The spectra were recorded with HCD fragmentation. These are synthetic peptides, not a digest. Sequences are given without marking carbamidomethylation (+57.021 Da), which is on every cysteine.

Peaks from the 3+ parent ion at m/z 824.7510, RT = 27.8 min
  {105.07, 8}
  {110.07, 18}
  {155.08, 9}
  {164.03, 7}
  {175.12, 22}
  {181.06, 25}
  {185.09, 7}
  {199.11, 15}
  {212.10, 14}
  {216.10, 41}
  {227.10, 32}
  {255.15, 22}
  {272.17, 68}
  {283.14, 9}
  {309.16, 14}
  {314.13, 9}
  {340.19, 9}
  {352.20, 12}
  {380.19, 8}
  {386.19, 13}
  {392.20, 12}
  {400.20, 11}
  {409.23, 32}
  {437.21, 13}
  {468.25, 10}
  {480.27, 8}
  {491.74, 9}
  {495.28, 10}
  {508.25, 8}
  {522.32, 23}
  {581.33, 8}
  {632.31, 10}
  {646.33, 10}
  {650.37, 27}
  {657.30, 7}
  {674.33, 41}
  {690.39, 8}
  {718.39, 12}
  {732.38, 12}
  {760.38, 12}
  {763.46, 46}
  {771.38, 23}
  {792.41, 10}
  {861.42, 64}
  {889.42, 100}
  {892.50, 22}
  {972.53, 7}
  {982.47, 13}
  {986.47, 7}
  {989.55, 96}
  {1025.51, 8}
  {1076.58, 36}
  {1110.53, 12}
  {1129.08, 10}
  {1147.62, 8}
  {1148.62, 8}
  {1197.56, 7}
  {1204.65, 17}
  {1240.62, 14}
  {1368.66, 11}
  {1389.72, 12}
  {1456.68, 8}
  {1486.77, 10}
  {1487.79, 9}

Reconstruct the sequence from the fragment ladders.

In neutral form, the 3+ precursor at m/z 824.7510 has a mass of 2471.231 Da.

The y series is read from the C-terminus and starts from water plus a proton (19.018):
y1 175.12: +156.10 = R
y2 272.17: +97.05 = P
y3 409.23: +137.06 = H
y4 522.32: +113.09 = L/I
y5 650.37: +128.05 = Q
y6 763.46: +113.09 = L/I
y7 892.50: +129.04 = E
y8 989.55: +97.05 = P
y9 1076.58: +87.03 = S
y10 1147.62: +71.04 = A
y11 1204.65: +57.03 = G
y ion 1389.72: +185.07 = tentatively A + N, or G + Q, order unknown
y ion 1486.77: +97.05 = P
From: last y ion; to: whole peptide (MH+); difference: 985.47 = an unread stretch

Stepping through the b ions from the N-terminus, beginning from a proton (1.007):
b2 216.10: +215.09 = tentatively N + T, or Q + S, order unknown
b ion 632.31: +416.21 = an unread stretch
b ion 760.38: +128.07 = tentatively Q, or A + G, order unknown
b ion 889.42: +129.04 = E
b ion 986.47: +97.05 = P
b ion 1197.56: +211.09 = tentatively N + P, order unknown

From b 1197.56, y 1389.72 and the neutral mass: 114.03 = tentatively N, or G + G
From b 1197.56, y 1204.65 and the neutral mass: 71.04 = A

Result: <215.09><416.21><128.07>EPP<114.03>AGASPELQLHPR, incomplete where a mass is shown. Leu and Ile weigh the same, so both are written L.

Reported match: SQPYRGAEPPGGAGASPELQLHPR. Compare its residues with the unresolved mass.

215.09 = SQ (calculated 215.091)
416.21 = PYR (calculated 416.217)
128.07 = GA (calculated 128.059)
114.03 = GG (calculated 114.043)
The peptide's calculated mass is 2471.231 Da.

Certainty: firm
Fragment assignments: {"b8": 889.42, "y8": 989.55, "y2": 272.17, "a8": 861.42, "y6": 763.46, "int. PYRGAE": 674.33, "b2": 216.10, "y9": 1076.58, "int. EP": 227.10, "y3": 409.23, "y5": 650.37, "y4": 522.32, "y7": 892.50, "y2-NH3": 255.15, "y1": 175.12, "H immonium": 110.07, "y11": 1204.65, "int. EP-CO": 199.11, "int. PGG": 212.10, "int. PPGG": 309.16, "int. PPGGAG": 437.21, "b7": 760.38, "a7": 732.38, "y14": 1389.72, "int. PELQLH": 718.39, "y3-NH3": 392.20, "y8 2+": 495.28, "y16 2+": 792.41, "int. PELQ": 468.25, "y15": 1486.77, "b5": 632.31, "y22 2+": 1129.08, "int. SPE": 314.13, "int. PGGA": 283.14, "int. PG": 155.08, "int. PPGGA": 380.19, "y10 isotope": 1148.62, "y10": 1147.62, "int. PELQL": 581.33, "y8-NH3": 972.53, "b9": 986.47, "int. SP": 185.09, "b12": 1197.56}